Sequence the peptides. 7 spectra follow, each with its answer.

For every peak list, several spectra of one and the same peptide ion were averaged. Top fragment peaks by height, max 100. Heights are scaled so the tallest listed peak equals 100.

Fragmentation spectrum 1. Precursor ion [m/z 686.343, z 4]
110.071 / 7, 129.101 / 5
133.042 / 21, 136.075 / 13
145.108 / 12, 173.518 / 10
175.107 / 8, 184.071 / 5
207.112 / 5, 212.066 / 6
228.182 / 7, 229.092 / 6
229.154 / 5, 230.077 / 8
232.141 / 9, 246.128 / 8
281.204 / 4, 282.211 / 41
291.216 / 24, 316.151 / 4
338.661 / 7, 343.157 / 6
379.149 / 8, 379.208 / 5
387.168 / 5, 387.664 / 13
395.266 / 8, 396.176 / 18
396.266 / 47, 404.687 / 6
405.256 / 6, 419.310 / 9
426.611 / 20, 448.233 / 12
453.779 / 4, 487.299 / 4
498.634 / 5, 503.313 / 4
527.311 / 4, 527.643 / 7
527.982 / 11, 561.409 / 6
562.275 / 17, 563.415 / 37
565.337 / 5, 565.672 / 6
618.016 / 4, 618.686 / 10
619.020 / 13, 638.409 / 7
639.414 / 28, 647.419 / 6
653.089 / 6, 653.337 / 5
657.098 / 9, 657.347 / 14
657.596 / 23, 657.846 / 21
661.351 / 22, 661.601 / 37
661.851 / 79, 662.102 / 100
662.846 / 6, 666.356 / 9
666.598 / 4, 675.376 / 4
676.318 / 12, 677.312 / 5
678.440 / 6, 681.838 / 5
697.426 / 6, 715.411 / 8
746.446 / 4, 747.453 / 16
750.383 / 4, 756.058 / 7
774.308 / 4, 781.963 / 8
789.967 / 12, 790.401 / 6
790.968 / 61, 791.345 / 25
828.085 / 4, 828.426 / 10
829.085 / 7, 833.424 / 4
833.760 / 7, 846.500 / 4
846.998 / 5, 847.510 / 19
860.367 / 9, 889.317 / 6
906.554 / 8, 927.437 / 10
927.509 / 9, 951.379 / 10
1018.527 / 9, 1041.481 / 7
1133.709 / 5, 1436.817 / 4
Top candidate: [iTRAQ4plex]-SFS[Phospho]NNDC[Carbamidomethyl]ISTDK[iTRAQ4plex]VDLDK[iTRAQ4plex]K[iTRAQ4plex]
Estimated confidence: 99%
Ion assignments:
immonium C(cam) 133.042
whole tag 145.108
internal-NN 229.092
internal-ND 230.077
b1 232.141
y2++ 282.211
y1 291.216
b2 379.208
y4++ 396.266
y7+++ 426.611
b3-H3PO4 448.233
y5++ 453.779
internal-DK[iTRAQ4plex]V 487.299
y9+++ 498.634
y6++ 503.313
y10+++ 527.643
y10+++ iso1 527.982
b4-H3PO4 562.275
y2 563.415
y11+++ 565.337
y11+++ iso1 565.672
y12+++ 618.686
y12+++ iso1 619.020
y7++ 639.414
prec-H3PO4++++ 661.851
prec-H3PO4++++ iso1 662.102
b5-H3PO4 676.318
b5-H3PO4 iso1 677.312
y3 678.440
prec-H2O++++ 681.838
y9++ 747.453
y10-H2O++ 781.963
y10++ 790.968
b6-H3PO4 791.345
y11++ 847.510
b12-H2O++ 860.367
b6 889.317
y5 906.554
b14-H3PO4++ 927.437
b7-H3PO4 951.379
b16-H3PO4++ 1041.481

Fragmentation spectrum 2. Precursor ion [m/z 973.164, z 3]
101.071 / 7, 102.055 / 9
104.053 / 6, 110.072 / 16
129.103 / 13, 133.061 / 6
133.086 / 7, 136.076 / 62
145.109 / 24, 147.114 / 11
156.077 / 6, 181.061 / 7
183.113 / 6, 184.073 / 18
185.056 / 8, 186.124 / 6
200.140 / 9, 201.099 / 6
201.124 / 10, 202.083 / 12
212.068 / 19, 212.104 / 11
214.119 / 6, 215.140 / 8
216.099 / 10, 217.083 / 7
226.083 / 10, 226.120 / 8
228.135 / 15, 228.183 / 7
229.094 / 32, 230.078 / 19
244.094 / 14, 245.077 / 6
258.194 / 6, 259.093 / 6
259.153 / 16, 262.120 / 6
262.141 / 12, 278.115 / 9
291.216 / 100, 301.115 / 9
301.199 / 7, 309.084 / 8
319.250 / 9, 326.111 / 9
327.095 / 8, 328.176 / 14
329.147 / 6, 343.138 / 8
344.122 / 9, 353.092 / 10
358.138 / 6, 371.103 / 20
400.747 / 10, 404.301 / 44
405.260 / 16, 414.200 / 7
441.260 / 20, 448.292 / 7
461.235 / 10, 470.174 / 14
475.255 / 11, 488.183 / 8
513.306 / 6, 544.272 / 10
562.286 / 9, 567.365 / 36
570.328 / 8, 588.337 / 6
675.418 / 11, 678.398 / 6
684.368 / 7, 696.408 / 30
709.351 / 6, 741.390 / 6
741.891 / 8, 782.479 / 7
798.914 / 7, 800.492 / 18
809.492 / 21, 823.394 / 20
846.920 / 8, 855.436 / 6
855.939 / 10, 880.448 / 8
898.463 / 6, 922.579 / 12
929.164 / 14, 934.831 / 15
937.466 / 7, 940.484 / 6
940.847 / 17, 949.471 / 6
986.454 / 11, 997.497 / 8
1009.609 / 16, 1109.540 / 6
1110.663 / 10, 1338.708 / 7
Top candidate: [iTRAQ4plex]-NS[Phospho]LSK[iTRAQ4plex]PQNNNNNNTSLLEYIK[iTRAQ4plex]
Estimated confidence: 95%
Ion assignments:
immonium Q 101.071
immonium E 102.055
immonium Y 136.076
whole tag 145.109
internal-LS-H2O 183.113
internal-NN-CO 201.099
internal-LS 201.124
internal-NT 216.099
internal-PQ 226.120
internal-NN 229.094
b1 259.153
y1 291.216
b2-H3PO4 328.176
internal-NNN 343.138
b5-H3PO4++ 400.747
y2 404.301
b3-H3PO4 441.260
b7-H3PO4++ 513.306
y3 567.365
b8-H3PO4++ 570.328
y4-H2O 678.398
b10-H3PO4++ 684.368
y4 696.408
b11-H3PO4++ 741.390
b11-H3PO4++ iso1 741.891
b5-H3PO4 800.492
y5 809.492
b13-H3PO4++ 855.436
b13-H3PO4++ iso1 855.939
b5-H2O 880.448
b5 898.463
y6 922.579
b15-H3PO4++ 949.471
y7 1009.609
y8 1110.663

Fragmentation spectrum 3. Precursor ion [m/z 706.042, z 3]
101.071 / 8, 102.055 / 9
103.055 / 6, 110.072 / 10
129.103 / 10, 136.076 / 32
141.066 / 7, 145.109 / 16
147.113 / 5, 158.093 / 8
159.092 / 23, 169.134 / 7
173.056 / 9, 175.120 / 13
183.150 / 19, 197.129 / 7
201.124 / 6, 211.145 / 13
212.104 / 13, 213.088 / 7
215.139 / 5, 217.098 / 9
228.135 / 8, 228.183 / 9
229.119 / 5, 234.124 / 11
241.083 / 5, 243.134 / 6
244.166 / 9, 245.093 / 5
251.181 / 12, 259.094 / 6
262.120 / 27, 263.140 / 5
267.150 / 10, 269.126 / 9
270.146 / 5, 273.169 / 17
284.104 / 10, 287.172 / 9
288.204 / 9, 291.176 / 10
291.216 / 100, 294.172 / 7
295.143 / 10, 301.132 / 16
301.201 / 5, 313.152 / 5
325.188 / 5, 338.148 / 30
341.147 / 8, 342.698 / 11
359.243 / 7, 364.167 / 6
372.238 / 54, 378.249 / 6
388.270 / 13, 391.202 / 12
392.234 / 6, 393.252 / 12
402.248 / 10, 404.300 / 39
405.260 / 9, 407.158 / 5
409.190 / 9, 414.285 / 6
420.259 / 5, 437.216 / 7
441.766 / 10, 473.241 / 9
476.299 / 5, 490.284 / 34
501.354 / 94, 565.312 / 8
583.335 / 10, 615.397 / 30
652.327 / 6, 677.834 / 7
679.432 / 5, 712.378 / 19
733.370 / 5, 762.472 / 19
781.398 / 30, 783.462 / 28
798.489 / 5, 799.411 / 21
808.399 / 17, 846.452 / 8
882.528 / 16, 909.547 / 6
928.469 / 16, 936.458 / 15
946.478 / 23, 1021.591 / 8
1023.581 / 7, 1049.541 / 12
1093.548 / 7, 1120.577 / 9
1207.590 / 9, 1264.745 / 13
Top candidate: [iTRAQ4plex]-QVPNESFFNFFNPLK[iTRAQ4plex]
Estimated confidence: 99%
Ion assignments:
immonium Q 101.071
immonium E 102.055
whole tag 145.109
y3++ 251.181
b1 273.169
y1 291.216
internal-NPL 325.188
internal-PNE 341.147
b2 372.238
y2 404.300
internal-FFN 409.190
y3 501.354
b4 583.335
y4 615.397
b5 712.378
y5 762.472
b6-H2O 781.398
b6 799.411
b7-H2O 928.469
b7 946.478
y7 1023.581
b8 1093.548
b9 1207.590

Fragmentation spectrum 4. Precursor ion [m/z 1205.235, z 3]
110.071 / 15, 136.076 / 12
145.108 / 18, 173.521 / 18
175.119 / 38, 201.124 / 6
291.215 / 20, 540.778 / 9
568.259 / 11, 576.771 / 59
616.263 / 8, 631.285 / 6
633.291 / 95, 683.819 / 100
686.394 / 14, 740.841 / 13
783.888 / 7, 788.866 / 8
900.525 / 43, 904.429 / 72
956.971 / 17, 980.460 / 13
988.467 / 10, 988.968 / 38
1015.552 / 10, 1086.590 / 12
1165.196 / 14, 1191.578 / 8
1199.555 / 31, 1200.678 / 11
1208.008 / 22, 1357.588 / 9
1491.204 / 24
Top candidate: [iTRAQ4plex]-RGC[Carbamidomethyl]DTRFDVDNLVDMC[Carbamidomethyl]NSDLADTIGNLVQR
Estimated confidence: 90%
Ion assignments:
whole tag 145.108
y1 175.119
b8-NH3++ 568.259
b8++ 576.771
b4-NH3 616.263
b4 633.291
b10++ 683.819
y6 686.394
b11++ 740.841
b12-NH3++ 788.866
y8 900.525
b14++ 904.429
y9 1015.552
y10 1086.590
prec-NH3+++ 1199.555
b19++ 1208.008
b22++ 1357.588
y26++ 1491.204

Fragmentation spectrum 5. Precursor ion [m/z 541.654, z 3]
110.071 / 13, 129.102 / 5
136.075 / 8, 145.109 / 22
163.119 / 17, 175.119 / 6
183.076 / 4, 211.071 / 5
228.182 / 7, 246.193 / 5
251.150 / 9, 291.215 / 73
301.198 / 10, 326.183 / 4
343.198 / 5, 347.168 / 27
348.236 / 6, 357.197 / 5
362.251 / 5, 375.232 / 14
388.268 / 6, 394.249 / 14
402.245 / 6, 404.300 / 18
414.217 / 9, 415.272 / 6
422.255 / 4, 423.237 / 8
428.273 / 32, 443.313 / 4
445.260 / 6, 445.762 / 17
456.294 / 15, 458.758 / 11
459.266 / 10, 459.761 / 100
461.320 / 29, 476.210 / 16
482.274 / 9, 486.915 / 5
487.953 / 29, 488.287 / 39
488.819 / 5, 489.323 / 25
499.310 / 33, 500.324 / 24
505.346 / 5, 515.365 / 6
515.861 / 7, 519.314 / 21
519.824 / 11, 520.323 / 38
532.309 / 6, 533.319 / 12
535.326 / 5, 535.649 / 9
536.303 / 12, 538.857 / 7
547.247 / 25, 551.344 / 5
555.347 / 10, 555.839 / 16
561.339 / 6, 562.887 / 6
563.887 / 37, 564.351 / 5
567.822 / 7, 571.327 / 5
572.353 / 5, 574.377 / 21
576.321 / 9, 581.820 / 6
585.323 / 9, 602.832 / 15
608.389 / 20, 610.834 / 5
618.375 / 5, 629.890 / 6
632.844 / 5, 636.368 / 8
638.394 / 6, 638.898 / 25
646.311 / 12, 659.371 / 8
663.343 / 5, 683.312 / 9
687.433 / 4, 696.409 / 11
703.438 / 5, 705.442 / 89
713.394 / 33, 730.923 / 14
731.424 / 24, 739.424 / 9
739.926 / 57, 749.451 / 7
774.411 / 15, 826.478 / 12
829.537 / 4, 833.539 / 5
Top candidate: [iTRAQ4plex]-SDEAVK[iTRAQ4plex]PFGLK[iTRAQ4plex]
Estimated confidence: 99%
Ion assignments:
whole tag 145.109
y1 291.215
b2 347.168
y2 404.300
y3-H2O 443.313
b6++ 459.761
y3 461.320
b3 476.210
y6++ 489.323
prec-H2O+++ 535.649
y7++ 538.857
b4 547.247
internal-EAVK[iTRAQ4plex] 572.353
y8++ 574.377
b8++ 581.820
y4 608.389
y9-H2O++ 629.890
y9++ 638.898
b5 646.311
y10++ 696.409
y5 705.442

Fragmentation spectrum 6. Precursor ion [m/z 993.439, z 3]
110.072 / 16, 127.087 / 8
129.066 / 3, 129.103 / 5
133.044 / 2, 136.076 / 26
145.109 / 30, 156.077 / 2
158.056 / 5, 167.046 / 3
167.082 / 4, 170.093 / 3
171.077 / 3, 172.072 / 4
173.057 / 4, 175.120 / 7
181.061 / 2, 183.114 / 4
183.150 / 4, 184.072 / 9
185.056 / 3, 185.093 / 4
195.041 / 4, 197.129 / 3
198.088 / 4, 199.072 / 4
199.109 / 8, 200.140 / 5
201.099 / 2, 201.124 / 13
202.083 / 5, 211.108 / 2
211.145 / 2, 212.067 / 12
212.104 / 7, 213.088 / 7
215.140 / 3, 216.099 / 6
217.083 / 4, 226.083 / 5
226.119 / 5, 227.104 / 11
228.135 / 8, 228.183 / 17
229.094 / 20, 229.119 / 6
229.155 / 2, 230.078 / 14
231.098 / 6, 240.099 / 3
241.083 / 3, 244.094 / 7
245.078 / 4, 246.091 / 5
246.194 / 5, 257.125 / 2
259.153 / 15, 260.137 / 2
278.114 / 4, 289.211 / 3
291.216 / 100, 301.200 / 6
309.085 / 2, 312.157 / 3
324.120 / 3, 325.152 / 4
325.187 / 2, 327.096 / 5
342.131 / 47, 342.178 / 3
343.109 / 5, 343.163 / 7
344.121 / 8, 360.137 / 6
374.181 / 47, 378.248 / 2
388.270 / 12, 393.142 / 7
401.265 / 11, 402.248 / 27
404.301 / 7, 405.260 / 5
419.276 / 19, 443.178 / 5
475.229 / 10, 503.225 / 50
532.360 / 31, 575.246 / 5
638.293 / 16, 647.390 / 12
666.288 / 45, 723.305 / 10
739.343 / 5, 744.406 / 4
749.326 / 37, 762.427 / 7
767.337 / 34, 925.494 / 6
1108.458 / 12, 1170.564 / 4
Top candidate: [iTRAQ4plex]-NDEYTPEDINNMNNDMYNDLQK[iTRAQ4plex]
Estimated confidence: 99%
Ion assignments:
immonium Y 136.076
whole tag 145.109
internal-TP 199.109
internal-IN-CO 200.140
internal-NN-CO 201.099
internal-DI-CO 201.124
internal-ND-CO 202.083
internal-DE-CO 217.083
internal-PE 227.104
internal-IN 228.135
internal-NN 229.094
internal-DI 229.119
internal-ND 230.078
internal-DE 245.078
internal-NM 246.091
b1 259.153
internal-YN 278.114
y1 291.216
internal-PED-H2O 324.120
internal-PED 342.131
internal-INN 342.178
internal-DIN 343.163
internal-NND 344.121
internal-NNM 360.137
b2 374.181
internal-YND 393.142
y2-H2O 401.265
y2-NH3 402.248
y2 419.276
internal-TPED 443.178
a3 475.229
b3 503.225
y3 532.360
a4 638.293
y4 647.390
b4 666.288
a5 739.343
y5-NH3 744.406
b5-H2O 749.326
b5 767.337
b8 1108.458
y8 1170.564

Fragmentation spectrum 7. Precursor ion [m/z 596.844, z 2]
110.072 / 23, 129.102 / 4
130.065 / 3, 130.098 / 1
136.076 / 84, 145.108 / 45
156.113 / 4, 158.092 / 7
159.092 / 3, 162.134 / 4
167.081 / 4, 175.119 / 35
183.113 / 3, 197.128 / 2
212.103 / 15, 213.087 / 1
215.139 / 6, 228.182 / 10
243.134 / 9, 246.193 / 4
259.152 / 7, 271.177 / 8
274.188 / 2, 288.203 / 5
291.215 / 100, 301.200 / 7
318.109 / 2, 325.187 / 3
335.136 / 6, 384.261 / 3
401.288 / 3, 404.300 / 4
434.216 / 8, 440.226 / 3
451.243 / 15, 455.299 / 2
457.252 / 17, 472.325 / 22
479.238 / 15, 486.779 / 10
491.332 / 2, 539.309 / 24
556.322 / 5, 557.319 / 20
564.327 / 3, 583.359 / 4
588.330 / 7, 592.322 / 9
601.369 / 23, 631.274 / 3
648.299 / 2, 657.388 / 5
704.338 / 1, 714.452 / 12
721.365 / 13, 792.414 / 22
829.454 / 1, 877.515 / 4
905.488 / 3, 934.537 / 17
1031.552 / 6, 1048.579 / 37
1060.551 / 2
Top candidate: [iTRAQ4plex]-NGYLEALLR
Estimated confidence: 99%
Ion assignments:
immonium Y 136.076
whole tag 145.108
y1-NH3 158.092
y1 175.119
internal-LE-CO 215.139
internal-LE 243.134
b1 259.152
y2-NH3 271.177
y2 288.203
y3-NH3 384.261
y3 401.288
a3 451.243
y4-NH3 455.299
y4 472.325
b3 479.238
a4 564.327
y5-H2O 583.359
prec-NH3++ 588.330
b4 592.322
y5 601.369
b5-NH3 704.338
y6 714.452
b5 721.365
y7 877.515
b7 905.488
y8 934.537

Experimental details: organism=Plasmodium falciparum. Fragment ions were generated by HCD.